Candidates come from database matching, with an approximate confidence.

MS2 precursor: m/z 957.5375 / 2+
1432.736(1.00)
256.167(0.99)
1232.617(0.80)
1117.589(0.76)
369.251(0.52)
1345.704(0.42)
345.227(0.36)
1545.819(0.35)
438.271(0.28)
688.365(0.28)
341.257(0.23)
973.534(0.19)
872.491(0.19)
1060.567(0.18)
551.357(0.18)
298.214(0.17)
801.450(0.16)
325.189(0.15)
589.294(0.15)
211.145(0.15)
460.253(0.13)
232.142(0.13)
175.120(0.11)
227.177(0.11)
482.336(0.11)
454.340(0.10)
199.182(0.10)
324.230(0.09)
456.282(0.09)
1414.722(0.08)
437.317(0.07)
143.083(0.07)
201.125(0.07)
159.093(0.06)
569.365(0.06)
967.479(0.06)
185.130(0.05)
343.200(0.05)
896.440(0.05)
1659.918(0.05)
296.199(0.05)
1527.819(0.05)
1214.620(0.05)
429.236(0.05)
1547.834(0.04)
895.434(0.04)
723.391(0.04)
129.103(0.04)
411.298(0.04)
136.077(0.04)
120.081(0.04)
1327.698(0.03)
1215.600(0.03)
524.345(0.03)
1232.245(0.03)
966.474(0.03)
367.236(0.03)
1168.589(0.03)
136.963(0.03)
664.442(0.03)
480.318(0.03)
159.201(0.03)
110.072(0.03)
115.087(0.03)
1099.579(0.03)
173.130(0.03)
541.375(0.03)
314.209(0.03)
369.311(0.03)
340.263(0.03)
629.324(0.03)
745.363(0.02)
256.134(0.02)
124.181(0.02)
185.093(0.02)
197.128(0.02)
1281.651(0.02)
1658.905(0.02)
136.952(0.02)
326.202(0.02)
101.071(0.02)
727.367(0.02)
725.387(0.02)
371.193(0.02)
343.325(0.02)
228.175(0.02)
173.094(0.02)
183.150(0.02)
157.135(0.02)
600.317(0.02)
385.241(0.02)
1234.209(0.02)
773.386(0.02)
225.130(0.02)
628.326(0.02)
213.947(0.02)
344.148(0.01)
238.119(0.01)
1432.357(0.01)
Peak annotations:
- a2, 115.087
- b2, 143.083
- internal-AL-CO, 157.135
- internal-TA, 173.094
- internal-LS-CO, 173.130
- y1, 175.120
- internal-AL, 185.130
- internal-LL-CO, 199.182
- internal-LS, 201.125
- internal-LL, 227.177
- a3, 228.175
- y2, 232.142
- b3, 256.167
- internal-LLS-H2O, 296.199
- internal-ALL, 298.214
- internal-LLS, 314.209
- internal-LLL, 340.263
- a4, 341.257
- internal-VED, 344.148
- y3, 345.227
- b4, 369.251
- internal-ALLL, 411.298
- internal-LSLD, 429.236
- a5, 454.340
- y4, 460.253
- b5, 482.336
- a6, 541.375
- b6-H2O, 551.357
- b6, 569.365
- y5, 589.294
- b7-H2O, 664.442
- y6, 688.365
- y7, 801.450
- y8, 872.491
- y9, 973.534
- y10, 1060.567
- y11-H2O, 1099.579
- y11, 1117.589
- y12-NH3, 1215.600
- y12, 1232.617
- y13-H2O, 1327.698
- y13, 1345.704
- y14-H2O, 1414.722
- y14, 1432.736
- y15-H2O, 1527.819
- y15, 1545.819
- y16, 1658.905
Peptide candidates:
- AALLLSLDGSTAIVEDIGR - 99%
Modifications: none | Calculated mass: 1913.0470 Da | Mass error: +7.0 ppm | Share of listed intensity explained: 80% | Cleavages seen: 17 of 18 | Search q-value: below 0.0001 | Protein: Mitochondrial-processing peptidase subunit beta (MAS1, P10507) | Position in protein: 382-400

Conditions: Sample: Saccharomyces cerevisiae. The study screens AMPylated (and phosphorylated) proteins in yeast mitochondria from wild-type cells and cells lacking the SelO-family AMPylase Fmp40. Percoll-purified mitochondria from both strains were analysed label-free, alongside Trx3-myc pull-downs from both backgrounds. A role for Atp16 serine 29 modification in ATP synthase coupling was then tested with point mutants. Sample conditions: material: mitochondria; genotype: fmp40 deletion; method: Orbitrap Exploris 480, DDA positive mode. The protease here was trypsin. Fragmentation = HCD.